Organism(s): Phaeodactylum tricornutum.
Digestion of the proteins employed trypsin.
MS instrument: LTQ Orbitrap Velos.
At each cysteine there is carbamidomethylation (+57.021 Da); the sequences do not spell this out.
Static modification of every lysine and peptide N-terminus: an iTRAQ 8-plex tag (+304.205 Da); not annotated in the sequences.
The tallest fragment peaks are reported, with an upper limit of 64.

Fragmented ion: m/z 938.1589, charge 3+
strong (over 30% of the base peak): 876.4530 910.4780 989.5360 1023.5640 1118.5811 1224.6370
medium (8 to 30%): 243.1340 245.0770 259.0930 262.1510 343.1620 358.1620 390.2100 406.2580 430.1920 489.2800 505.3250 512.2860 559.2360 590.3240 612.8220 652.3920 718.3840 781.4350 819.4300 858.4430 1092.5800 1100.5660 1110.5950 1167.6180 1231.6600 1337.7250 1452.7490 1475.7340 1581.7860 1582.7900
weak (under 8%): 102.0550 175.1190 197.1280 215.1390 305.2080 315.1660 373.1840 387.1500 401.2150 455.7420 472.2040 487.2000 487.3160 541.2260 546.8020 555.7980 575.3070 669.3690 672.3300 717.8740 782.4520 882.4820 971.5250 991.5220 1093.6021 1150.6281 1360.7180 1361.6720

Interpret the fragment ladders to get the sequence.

With m/z 938.1589 and charge 3+, the precursor has a neutral mass of 2811.455 Da.

Reading the y ions from the C-terminus, with water plus a proton (19.018) as the start:
y1 175.1190: +156.1012 = R
y2 262.1510: +87.0320 = S
y3 390.2100: +128.0590 = Q
y4 489.2800: +99.0700 = V
y5 590.3240: +101.0440 = T
y6 718.3840: +128.0600 = Q
y7 819.4300: +101.0460 = T
y8 876.4530: +57.0230 = G
y9 989.5360: +113.0830 = L/I
y10 1118.5811: +129.0451 = E
y11 1231.6600: +113.0789 = L/I
y12 1360.7180: +129.0580 = E
y13 1475.7340: +115.0160 = D
How far from the last y ion to MH+? 1336.73 = a gap, not read here

b series, read from the N-terminus, starting from a proton (1.007):
b1 406.2580: +405.2507 = T with the terminal +304.21
b2 505.3250: +99.0670 = V
b3 652.3920: +147.0670 = F
b4 781.4350: +129.0430 = E
b5 910.4780: +129.0430 = E
b6 1023.5640: +113.0860 = L/I
b7 1110.5950: +87.0310 = S
b8 1167.6180: +57.0230 = G
b9 1224.6370: +57.0190 = G
b10 1337.7250: +113.0880 = L/I
b11 1452.7490: +115.0240 = D
b12 1581.7860: +129.0370 = E

The spectrum matches TVFEEISGGLDELELGTQTVQSR, whose calculated mass is 2811.444 Da. The steps do not tell L from I, so the letters chosen there are not shown by the ladders.

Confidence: very high
Fragment ions:
102.0550: E immonium
175.1190: y1
215.1390: int(EI-CO)
243.1340: int(EI)
245.0770: int(DE)
259.0930: int(EE)
262.1510: y2
315.1660: int(VQS)
343.1620: int(GGLD)
358.1620: int(LDE)
373.1840: y3-NH3
390.2100: y3
401.2150: y7-H2O++
406.2580: b1
487.2000: int(DELE)
487.3160: b2-H2O
489.2800: y4
505.3250: b2
590.3240: y5
652.3920: b3
718.3840: y6
781.4350: b4
819.4300: y7
858.4430: y8-H2O
876.4530: y8
882.4820: a5
910.4780: b5
971.5250: y9-H2O
989.5360: y9
1023.5640: b6
1092.5800: b7-H2O
1100.5660: y10-H2O
1110.5950: b7
1118.5811: y10
1167.6180: b8
1224.6370: b9
1231.6600: y11
1337.7250: b10
1360.7180: y12
1452.7490: b11
1475.7340: y13
1581.7860: b12
1582.7900: b12 isotope